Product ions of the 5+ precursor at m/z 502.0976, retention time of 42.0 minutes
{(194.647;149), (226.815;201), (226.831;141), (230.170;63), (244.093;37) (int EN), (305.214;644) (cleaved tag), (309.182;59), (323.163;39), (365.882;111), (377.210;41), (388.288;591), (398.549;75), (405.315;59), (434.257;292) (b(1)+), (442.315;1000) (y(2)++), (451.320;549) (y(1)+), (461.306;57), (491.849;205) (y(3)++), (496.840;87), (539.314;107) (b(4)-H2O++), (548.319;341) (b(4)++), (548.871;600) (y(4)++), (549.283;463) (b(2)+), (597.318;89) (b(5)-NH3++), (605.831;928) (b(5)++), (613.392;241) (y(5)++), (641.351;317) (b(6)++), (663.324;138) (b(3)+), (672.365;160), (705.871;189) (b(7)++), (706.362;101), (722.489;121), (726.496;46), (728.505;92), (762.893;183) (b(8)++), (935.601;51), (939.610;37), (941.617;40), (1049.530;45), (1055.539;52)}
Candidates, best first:
- (+304.21)-EDNK(+304.21)DAENVK(+304.21)K(+304.21), firm, 99%
Precursor error: -1.1 ppm
Share of listed intensity explained: 72%
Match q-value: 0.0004
Stretches of unproven order: none

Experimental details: Digestion: trypsin. Mass spectrometer: Orbitrap Fusion Lumos.